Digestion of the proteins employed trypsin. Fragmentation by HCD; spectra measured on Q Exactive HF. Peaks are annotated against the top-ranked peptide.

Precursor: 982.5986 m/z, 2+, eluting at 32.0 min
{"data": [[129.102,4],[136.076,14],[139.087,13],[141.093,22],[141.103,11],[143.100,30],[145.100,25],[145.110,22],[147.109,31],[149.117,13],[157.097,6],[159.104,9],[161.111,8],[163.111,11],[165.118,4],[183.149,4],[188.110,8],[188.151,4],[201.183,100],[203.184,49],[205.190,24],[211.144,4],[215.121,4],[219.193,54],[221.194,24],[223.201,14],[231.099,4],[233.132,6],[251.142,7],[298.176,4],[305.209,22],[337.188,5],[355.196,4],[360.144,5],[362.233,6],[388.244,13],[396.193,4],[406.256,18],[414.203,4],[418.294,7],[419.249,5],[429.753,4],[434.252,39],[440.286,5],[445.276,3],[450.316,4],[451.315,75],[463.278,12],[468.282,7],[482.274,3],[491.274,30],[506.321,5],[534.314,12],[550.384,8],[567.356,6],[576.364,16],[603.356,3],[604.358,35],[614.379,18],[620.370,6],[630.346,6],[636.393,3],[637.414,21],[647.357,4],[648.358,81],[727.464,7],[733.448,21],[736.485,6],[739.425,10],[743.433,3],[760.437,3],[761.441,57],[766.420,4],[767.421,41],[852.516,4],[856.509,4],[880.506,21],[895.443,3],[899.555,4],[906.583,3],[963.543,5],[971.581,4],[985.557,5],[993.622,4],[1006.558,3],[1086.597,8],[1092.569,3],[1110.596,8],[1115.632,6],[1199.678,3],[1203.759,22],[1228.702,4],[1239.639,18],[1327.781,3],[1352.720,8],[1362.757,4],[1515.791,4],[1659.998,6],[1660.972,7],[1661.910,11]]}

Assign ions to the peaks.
{"PLS internal": 298.18, "intact tag": 305.21, "PLSG internal": 355.20, "b1": 406.26, "b2-H2O": 445.28, "y1": 451.32, "b2": 463.28, "PLSGL internal": 468.28, "a3": 506.32, "b3": 534.31, "y2": 550.38, "b4-H2O": 630.35, "y3": 637.41, "b4": 648.36, "a5": 733.45, "y4": 736.49, "b5-H2O": 743.43, "b5": 761.44, "y6": 906.58, "b7": 971.58, "y7": 993.62, "b9": 1115.63, "y9": 1203.76, "b10": 1228.70, "b11": 1327.78}

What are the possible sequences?
[iTRAQ8plex]-TGANIPLSGLVSVK[iTRAQ8plex]
P(correct): 99%

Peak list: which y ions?
y1, y2, y3, y4, y6, y7 and y9.